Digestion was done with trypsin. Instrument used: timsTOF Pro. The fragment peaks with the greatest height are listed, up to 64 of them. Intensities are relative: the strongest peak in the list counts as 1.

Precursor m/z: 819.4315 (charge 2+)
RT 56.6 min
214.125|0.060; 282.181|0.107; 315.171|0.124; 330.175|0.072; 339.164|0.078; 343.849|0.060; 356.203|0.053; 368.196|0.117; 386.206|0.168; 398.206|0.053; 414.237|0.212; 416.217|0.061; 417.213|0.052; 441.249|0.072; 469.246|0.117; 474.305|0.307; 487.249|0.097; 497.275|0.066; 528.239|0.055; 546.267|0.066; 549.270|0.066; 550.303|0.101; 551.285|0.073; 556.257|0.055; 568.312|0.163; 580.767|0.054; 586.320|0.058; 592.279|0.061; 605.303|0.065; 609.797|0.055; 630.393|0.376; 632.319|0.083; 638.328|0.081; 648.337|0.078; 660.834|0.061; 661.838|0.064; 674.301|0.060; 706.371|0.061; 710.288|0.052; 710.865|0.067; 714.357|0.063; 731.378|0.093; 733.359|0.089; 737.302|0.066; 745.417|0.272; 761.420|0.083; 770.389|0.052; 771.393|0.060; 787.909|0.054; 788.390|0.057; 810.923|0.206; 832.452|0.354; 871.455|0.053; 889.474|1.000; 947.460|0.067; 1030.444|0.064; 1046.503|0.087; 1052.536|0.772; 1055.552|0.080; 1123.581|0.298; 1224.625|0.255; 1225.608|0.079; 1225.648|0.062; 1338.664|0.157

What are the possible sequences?
VTVNTAYGSN[Deamidated]GVSVLR (very high, 99%)

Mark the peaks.
889.474 (y9); 1052.536 (y10); 630.393 (y6); 832.452 (y8); 474.305 (y4); 1123.581 (y11); 745.417 (y7); 1224.625 (y12); 414.237 (b4); 810.923 (parent-NH3++); 386.206 (VNTA internal); 568.312 (b6-H2O); 1338.664 (y13); 282.181 (b3-H2O); 731.378 (b7-H2O); 497.275 (b5-H2O); 416.217 (TVNT internal); 660.834 (y13-H2O++); 586.320 (b6); 788.390 (b8-H2O); 871.455 (y9-H2O)

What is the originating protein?
Neuroplastin (NPTN, Q9Y639), residues 87 to 102.